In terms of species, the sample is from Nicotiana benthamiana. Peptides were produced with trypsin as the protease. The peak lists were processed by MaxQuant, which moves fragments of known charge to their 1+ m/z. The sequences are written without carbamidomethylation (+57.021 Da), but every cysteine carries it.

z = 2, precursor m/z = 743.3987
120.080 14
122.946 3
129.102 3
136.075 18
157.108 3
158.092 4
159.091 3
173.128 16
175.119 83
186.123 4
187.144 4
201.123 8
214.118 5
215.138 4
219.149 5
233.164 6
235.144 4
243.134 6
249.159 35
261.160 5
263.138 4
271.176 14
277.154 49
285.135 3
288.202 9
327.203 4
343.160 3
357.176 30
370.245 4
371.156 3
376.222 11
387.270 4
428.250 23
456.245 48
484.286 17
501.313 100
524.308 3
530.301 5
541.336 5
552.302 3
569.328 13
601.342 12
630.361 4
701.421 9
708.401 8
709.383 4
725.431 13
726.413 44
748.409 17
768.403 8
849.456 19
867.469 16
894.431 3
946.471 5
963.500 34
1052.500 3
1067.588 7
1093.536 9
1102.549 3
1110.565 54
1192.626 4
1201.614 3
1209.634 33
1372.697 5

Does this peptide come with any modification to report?
No, none to report.

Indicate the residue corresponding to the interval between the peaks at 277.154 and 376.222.
The gap is 99.068, which matches valine (V), residue mass 99.068.

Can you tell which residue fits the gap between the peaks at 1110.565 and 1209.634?
Measured gap 99.069 versus residue mass 99.068: a match to valine (V).

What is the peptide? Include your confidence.
IYVFNTFANQIR
Confidence in the match: very strong, 99%

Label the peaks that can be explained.
175.12 is y1 | 1110.57 is y9 | 277.15 is b2 | 249.16 is a2 | 963.50 is y8 | 1209.63 is y10 | 849.46 is y7 | 136.08 is imm. Y | 748.41 is y6 | 271.18 is y2-NH3 | 120.08 is imm. F | 601.34 is y5 | 376.22 is b3 | 288.20 is y2 | 1093.54 is y9-NH3 | 530.30 is y4 | 946.47 is y8-NH3 | 1372.70 is y11 | 158.09 is y1-NH3 | 235.14 is internal YV-CO | 263.14 is internal YV | 157.11 is y1-H2O

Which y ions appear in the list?
y1, y2, y4, y5, y6, y7, y8, y9, y10 and y11.

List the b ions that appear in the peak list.
b2 and b3.

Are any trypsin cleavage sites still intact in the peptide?
No missed sites.